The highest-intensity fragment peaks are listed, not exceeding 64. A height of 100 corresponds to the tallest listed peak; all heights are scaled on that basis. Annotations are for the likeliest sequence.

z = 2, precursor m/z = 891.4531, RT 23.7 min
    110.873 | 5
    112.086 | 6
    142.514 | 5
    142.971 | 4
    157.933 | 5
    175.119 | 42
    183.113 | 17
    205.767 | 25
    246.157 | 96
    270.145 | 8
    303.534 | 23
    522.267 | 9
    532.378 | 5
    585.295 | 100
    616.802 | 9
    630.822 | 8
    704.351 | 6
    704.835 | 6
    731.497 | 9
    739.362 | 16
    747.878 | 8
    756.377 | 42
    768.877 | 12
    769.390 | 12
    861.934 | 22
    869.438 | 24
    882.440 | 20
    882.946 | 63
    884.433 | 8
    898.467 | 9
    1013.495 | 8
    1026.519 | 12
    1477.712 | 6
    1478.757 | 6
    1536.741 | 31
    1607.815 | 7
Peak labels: 175.119 (y1 +R), 246.157 (y2 +A), 522.267 (y4 +FE), 756.377 (y6 +PH), 884.433 (y7 +Q), 1013.495 (y8 +E), 585.295 (y9++ +R), 747.878 (y12++ +PLD), 898.467 (b8), 1026.519 (b9 +Q), 630.822 (b11++ +PH), 704.351 (b12++ +F), 1536.741 (b13 +E), 768.877 (b13++), 739.362 (y6-NH3), 1477.712 (y12-NH3), 183.113 (b2-H2O), 270.145 (b3-H2O), 882.440 (p-H2O++), 882.946 (p-NH3++), 112.086 (imm(R-NH3))
Assignment: VTSPLDREQPHFEAR [secure, 99%]
Elemental formula: C77H120N24O25 | Calculated monoisotopic mass: 1780.8856 Da | Backbone bonds with an ion: 9 of 14 | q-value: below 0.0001 | Protein: DNA-directed RNA polymerase subunit beta (PF1564, Q8U0M3) | Protein positions: 439-453 | Neutral mass: 1780.892 Da | Residues the ladder does not order: V1-S3, P4-D6, P10-H11

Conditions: Species of origin: Pyrococcus furiosus. Experimental condition: material: His-tag affinity eluate from cell lysate; genotype: His-tagged rpoD (RNA polymerase subunit D); treatment: pulldown bait: His-tagged RNA polymerase; time: 12 hours growth; medium: half-strength SME with yeast extract, peptone, pyruvate; setting: 95 °C, anaerobic. The peptides come from proteins digested with trypsin. Acquisition was done on Q Exactive HF.